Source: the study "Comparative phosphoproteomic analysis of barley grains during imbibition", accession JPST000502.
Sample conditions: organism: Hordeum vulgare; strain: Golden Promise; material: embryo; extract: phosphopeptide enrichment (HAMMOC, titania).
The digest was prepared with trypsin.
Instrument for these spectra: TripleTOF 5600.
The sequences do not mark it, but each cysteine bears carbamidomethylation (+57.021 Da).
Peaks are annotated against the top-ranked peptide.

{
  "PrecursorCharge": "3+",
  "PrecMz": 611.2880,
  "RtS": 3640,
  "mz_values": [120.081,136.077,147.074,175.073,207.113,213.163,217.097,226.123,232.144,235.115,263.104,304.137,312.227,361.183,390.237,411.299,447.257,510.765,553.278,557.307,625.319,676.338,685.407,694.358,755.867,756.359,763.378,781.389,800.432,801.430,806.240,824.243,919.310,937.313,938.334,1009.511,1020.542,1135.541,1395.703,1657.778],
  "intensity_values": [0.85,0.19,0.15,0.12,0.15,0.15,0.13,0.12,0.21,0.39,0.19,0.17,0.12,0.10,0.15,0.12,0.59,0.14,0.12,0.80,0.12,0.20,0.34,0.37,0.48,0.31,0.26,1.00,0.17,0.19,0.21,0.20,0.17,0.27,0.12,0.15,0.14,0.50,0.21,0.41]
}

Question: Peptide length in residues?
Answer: 16 residues.

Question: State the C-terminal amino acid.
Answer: Arginine [R].

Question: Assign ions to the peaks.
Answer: 232.144 y2 | 361.183 y3 | 557.307 y5 | 685.407 y6 | 800.432 y7 | 510.765 y9^2 | 1135.541 y10 | 1395.703 y12 | 755.867 y13^2 | 1657.778 y14 | 175.073 b2 | 304.137 b3-H2O | 147.074 a2 | 263.104 internal FD | 120.081 F immonium | 136.077 Y immonium

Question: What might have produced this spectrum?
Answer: SSFDFIDGYDKPVEGR [near certain]

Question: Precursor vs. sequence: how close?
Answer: The theoretical value, m/z 611.2881, yields a relative error of -0.1 ppm.

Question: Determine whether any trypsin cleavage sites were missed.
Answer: Count: 0.